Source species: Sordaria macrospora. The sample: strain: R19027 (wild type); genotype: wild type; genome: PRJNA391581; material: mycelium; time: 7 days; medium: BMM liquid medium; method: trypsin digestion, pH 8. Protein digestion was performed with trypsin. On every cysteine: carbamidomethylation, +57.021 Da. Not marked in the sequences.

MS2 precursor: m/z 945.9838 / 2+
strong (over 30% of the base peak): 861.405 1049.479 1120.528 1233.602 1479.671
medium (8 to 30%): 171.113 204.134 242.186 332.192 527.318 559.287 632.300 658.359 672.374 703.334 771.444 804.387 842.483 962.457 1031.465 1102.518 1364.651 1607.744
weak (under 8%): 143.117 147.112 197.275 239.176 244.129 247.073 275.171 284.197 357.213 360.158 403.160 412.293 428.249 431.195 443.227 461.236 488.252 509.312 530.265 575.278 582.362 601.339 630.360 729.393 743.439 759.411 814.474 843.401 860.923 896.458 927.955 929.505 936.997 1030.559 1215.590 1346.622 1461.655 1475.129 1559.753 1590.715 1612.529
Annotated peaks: 147.112: y1, 204.134: y2, 275.171: y3, 332.192: y4, 461.236: y5, 575.278: y6, 632.300: y7, 703.334: y8, 804.387: y9, 861.405: y10, 962.457: y11, 1049.479: y12, 1120.528: y13, 1233.602: y14, 1364.651: y15, 1479.671: y16, 1607.744: y17, 860.923: y18++, 896.458: y19++, 171.113: b2, 284.197: b3, 412.293: b4, 527.318: b5, 658.359: b6, 771.444: b7, 842.483: b8, 929.505: b9, 1030.559: b10, 1559.753: b16, 443.227: y5-H2O, 843.401: y10-H2O, 1031.465: y12-H2O, 1102.518: y13-H2O, 1215.590: y14-H2O, 1346.622: y15-H2O, 1461.655: y16-H2O, 509.312: b5-H2O, 143.117: a2, 630.360: a6, 242.186: int LK, 244.129: int KD, 247.073: int DM, 357.213: int LKD, 360.158: int DML, 428.249: int ALKD, 431.195: int DMLA, 488.252: int LKDM
Leading candidate: VALKDMLASTGTAGNEGAGK - 99%
Theoretical neutral mass: 1889.9517 Da; Intensity explained: 93%; Cleavages seen: 19 of 19; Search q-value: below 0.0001; Species: Sordaria macrospora; Residues the ladder does not order: none